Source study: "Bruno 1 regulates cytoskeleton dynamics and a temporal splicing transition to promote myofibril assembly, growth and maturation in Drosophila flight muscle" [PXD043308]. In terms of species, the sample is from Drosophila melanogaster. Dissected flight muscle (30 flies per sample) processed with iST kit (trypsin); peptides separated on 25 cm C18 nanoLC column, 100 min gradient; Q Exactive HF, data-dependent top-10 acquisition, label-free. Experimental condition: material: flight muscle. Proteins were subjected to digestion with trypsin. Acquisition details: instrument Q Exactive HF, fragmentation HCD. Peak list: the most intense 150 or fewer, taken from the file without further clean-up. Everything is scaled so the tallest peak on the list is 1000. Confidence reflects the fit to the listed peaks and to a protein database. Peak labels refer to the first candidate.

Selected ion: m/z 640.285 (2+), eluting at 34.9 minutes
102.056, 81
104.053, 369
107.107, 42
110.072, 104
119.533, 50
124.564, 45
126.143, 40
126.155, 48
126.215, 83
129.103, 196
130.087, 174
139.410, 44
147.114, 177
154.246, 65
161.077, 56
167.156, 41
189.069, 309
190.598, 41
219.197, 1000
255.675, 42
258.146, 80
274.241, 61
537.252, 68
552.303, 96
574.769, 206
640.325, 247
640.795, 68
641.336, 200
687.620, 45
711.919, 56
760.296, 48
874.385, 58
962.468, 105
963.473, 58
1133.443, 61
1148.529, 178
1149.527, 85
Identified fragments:
y1	147.114
y4	552.303
y8	962.468
y10	1148.529
y10 2+	574.769
b2	189.069
b10	1133.443
y1-H2O	129.103
y1-NH3	130.087
y2-H2O	258.146
y9-H2O 2+	537.252
a2	161.077
imm(E)	102.056
imm(M)	104.053
imm(H)	110.072
y8 iso1	963.473
y10 iso1	1149.527
Peptide call: MGEGSEHYIEK
Assignment confidence: 0.99
Mods: none; Molecular formula: C54H82N14O20S; Matched intensity: 51%; Bonds covered: 5 of 10; Observed mass: 1278.555 Da; Order not shown by the fragments: G4-H7, Y8-E10